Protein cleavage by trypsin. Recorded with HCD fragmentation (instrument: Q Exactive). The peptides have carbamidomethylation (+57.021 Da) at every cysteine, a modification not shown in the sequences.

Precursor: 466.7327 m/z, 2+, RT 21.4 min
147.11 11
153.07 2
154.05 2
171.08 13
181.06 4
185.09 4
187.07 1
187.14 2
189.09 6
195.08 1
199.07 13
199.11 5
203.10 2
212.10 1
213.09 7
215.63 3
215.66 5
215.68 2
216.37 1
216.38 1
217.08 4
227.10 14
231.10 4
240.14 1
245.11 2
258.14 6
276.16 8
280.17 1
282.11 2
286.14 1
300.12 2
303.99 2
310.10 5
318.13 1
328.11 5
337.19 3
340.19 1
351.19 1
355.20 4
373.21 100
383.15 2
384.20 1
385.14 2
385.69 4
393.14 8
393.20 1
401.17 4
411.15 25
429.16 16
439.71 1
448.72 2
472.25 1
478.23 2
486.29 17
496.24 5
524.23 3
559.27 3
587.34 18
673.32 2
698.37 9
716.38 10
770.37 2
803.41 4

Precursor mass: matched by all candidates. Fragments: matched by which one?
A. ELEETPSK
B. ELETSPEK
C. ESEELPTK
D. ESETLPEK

Answer: D

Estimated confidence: 0.99
Identified fragments: {"373.21": "y3", "587.34": "y5", "486.29": "y4", "429.16": "b4-H2O", "227.10": "internal PE", "199.07": "b2-H2O", "147.11": "y1", "716.38": "y6", "698.37": "y6-H2O", "276.16": "y2", "213.09": "internal ET-H2O", "189.09": "a2", "258.14": "y2-H2O", "328.11": "b3-H2O", "199.11": "internal PE-CO", "231.10": "internal ET", "355.20": "y3-H2O", "803.41": "y7", "217.08": "b2", "203.10": "internal ET-CO", "393.20": "y7-H2O++", "318.13": "a3", "340.19": "internal LPE"}